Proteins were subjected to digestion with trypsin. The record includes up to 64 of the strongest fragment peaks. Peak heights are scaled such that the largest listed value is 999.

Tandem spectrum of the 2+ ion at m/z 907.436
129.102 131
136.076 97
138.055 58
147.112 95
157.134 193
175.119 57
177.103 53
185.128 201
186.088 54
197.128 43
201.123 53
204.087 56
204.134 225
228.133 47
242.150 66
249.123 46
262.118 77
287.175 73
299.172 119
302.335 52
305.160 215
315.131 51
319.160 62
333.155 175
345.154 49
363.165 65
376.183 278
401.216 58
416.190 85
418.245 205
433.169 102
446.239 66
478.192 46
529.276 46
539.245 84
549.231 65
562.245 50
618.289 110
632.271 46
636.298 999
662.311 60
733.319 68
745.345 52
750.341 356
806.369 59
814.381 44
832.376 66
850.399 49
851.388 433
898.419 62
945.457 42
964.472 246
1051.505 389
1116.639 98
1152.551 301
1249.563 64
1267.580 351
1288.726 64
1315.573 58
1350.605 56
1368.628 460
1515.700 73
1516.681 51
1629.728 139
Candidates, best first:
1) IAGGFTDTSLTNPYGDGK	0.99
Elemental formula: C79H120N20O29 | Share of listed intensity explained: 82% | Cleavages seen: 16 of 17 | Residues the ladder does not order: I1-A2
Fragment annotation: 636.30 [y6]; 1368.63 [y13]; 851.39 [y8]; 1051.51 [y10]; 750.34 [y7]; 1267.58 [y12]; 1152.55 [y11]; 376.18 [y4]; 964.47 [y9]; 204.13 [y2]; 418.25 [a5]; 185.13 [b2]; 157.13 [a2]; 333.16 [int AGGF]; 1629.73 [y16]; 129.10 [y1-18]; 299.17 [b4]; 618.29 [y6-18]; 433.17 [int PYGD]; 136.08 [immonium Y]; 147.11 [y1]; 539.25 [y5]; 262.12 [int GGF]; 1515.70 [y14]; 733.32 [y7-17]; 242.15 [b3]; 446.24 [b5]; 832.38 [b9-18]; 363.17 [int GGFT]; 1249.56 [y12-18]; 319.16 [y3]; 662.31 [b7]; 806.37 [y16-18(2+)]; 1350.61 [y13-18]; 186.09 [int AGG]; 201.12 [int SL]; 745.35 [b8-18]; 850.40 [b9]; 529.28 [b6-18]; 249.12 [int FT]